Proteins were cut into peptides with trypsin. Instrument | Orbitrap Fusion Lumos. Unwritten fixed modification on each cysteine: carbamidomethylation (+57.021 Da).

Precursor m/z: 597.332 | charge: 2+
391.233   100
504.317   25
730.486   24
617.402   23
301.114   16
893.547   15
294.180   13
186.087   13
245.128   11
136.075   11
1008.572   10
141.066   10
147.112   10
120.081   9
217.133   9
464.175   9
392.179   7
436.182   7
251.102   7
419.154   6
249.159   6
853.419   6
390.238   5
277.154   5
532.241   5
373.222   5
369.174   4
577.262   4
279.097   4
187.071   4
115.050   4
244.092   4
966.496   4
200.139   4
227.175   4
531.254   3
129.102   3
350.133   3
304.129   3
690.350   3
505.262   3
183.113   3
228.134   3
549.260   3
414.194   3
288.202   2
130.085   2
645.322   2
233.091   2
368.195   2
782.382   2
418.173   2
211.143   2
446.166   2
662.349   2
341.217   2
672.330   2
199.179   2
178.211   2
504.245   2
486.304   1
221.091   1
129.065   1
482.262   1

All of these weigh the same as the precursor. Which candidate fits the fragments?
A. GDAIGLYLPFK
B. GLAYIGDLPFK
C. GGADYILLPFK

Candidate C.

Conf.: 0.99
Peak assignments:
115.050  b2
120.081  immonium F
129.065  internal GA
129.102  y1-H2O
130.085  y1-NH3
136.075  immonium Y
147.112  y1
186.087  b3
187.071  internal AD
199.179  internal IL-CO
211.143  internal LP
217.133  internal PF-CO
227.175  internal IL
244.092  internal GAD
245.128  internal PF
251.102  internal DY-CO
277.154  y2-NH3
279.097  internal DY
294.180  y2
301.114  b4
350.133  internal ADY
373.222  y3-H2O
390.238  internal YIL
391.233  y3
392.179  internal DYI
436.182  a5
446.166  b5-H2O
464.175  b5
486.304  y4-H2O
504.317  y4
505.262  internal DYIL
577.262  b6
617.402  y5
662.349  a7
672.330  b7-H2O
690.350  b7
730.486  y6
893.547  y7
1008.572  y8